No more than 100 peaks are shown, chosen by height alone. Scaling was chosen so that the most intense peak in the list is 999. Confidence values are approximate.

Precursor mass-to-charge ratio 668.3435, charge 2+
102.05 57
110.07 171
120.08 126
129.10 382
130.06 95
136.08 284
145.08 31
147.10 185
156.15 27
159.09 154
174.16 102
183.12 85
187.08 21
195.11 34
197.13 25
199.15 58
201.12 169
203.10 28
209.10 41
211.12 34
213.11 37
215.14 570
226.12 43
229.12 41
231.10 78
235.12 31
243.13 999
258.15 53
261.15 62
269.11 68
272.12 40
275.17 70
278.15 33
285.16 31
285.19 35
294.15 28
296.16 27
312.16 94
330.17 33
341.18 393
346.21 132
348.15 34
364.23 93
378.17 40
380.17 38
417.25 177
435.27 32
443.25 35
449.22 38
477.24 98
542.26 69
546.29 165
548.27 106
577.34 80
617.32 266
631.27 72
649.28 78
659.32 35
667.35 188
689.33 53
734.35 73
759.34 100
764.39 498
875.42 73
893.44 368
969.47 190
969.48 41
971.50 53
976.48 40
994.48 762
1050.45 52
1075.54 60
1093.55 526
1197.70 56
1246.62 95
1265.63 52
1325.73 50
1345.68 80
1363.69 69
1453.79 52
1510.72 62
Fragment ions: 275.17 y2, 346.21 y3, 417.25 y4, 546.29 y5, 617.32 y6, 764.39 y7, 893.44 y8, 994.48 y9, 1093.55 y10, 243.13 b2, 443.25 b4, 258.15 y2-NH3, 875.42 y8-H2O, 976.48 y9-H2O, 1075.54 y10-H2O, 215.14 a2, 203.10 internal TE-CO, 229.12 internal EV, 231.10 internal TE, 272.12 internal AEA, 312.16 internal EVT-H2O, 330.17 internal EVT, 477.24 internal VTEF, 102.05 imm(E), 120.08 imm(F)
What it could be:
* IEVTEFAEAAQK (prob. 99%)
Modifications: none; Elemental formula: C59H94N14O21; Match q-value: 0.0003; Measured neutral mass: 1334.672 Da; Order taken from the database: I1-E2, Q11-K12

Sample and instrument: Proteins were digested with trypsin.